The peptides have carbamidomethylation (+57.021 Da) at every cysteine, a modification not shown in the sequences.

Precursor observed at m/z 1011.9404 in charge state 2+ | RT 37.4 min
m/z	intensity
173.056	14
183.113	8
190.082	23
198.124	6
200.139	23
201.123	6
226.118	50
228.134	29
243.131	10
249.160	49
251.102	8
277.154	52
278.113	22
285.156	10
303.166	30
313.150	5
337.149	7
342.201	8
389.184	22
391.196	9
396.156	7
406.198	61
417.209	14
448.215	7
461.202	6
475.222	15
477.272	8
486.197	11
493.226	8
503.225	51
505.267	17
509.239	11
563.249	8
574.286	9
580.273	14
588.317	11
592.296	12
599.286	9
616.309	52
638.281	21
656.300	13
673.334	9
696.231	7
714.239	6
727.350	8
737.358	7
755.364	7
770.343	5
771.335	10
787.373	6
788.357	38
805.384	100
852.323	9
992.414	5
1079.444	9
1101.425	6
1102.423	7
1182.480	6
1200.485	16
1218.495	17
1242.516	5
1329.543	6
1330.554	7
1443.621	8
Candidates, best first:
* YLEVSYSCSEPQYNLGN (very strong, 99%)
Mods: only the fixed ones
Formula: C88H127N21O32S
Explained intensity: 77%
Taxon: Nezara viridula
Precursor neutral mass: 2021.866 Da
Residues the ladder does not order: Y1-L2, S7-E10, P11-Q12, G16-N17
Fragment matches: y2-NH3 = 173.056; y2 = 190.082; internal-PQ-CO = 198.124; internal-NL-CO = 200.139; internal-PQ = 226.118; internal-NL = 228.134; internal-LE = 243.131; a2 = 249.160; internal-SY = 251.102; b2 = 277.154; internal-YN = 278.113; y3-H2O = 285.156; y3 = 303.166; internal-LEV = 342.201; internal-PQY = 389.184; internal-YNL = 391.196; b3 = 406.198; y4 = 417.209; internal-YNLG = 448.215; a4 = 477.272; internal-PQYN = 503.225; b4 = 505.267; y5-NH3 = 563.249; b5-H2O = 574.286; y5 = 580.273; b5 = 592.296; internal-PQYNL = 616.309; internal-PQYNLG = 673.334; b6-H2O = 737.358; b6 = 755.364; y7-NH3 = 788.357; y7 = 805.384; b10-H2O = 1200.485; b10 = 1218.495; b12 = 1443.621

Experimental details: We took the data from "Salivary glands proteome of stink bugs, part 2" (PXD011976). In terms of species, the sample is from Nezara viridula. Sample details: material: salivary glands; sex and stage: mature female; extract: soluble protein extract, trypsin digest. Proteins were subjected to digestion with trypsin. MS/MS acquired on Q Exactive Plus.